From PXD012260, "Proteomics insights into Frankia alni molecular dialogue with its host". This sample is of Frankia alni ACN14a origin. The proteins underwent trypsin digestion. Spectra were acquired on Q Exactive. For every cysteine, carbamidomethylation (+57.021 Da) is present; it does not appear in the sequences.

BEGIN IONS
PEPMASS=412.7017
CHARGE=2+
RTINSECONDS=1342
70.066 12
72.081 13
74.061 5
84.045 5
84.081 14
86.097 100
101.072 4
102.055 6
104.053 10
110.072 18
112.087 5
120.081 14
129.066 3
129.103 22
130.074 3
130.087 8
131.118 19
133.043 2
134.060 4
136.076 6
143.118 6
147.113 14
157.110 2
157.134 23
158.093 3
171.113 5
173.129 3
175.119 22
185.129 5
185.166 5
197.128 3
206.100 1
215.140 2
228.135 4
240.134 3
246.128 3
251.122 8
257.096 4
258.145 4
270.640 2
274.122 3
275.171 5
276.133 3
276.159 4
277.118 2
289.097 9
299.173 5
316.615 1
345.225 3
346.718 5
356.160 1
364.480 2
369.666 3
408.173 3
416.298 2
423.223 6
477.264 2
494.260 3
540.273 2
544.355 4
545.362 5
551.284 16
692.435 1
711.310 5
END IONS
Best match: LCGAFEK
Confidence in the match: secure
Could also be: nothing close
Modifications: only the fixed ones | Formula: C36H57N9O11S | Calculated mass: 823.3898 Da | Cleavages seen: 6 of 6 | Species: Frankia alni | Observed mass: 823.389 Da
What each peak is: E-H2O immonium 84.045, K-NH3 immonium 84.081, L/I immonium 86.097, E immonium 102.055, F immonium 120.081, y1-H2O 129.103, y1-NH3 130.087, C(cam) immonium 133.043, y1 147.113, a2 246.128, y2-H2O 258.145, b2 274.122, internal GAF 276.133, y2 276.159, internal CGA 289.097, y6(2+) 356.160, y3 423.223, y4 494.260, y5 551.284, y6 711.310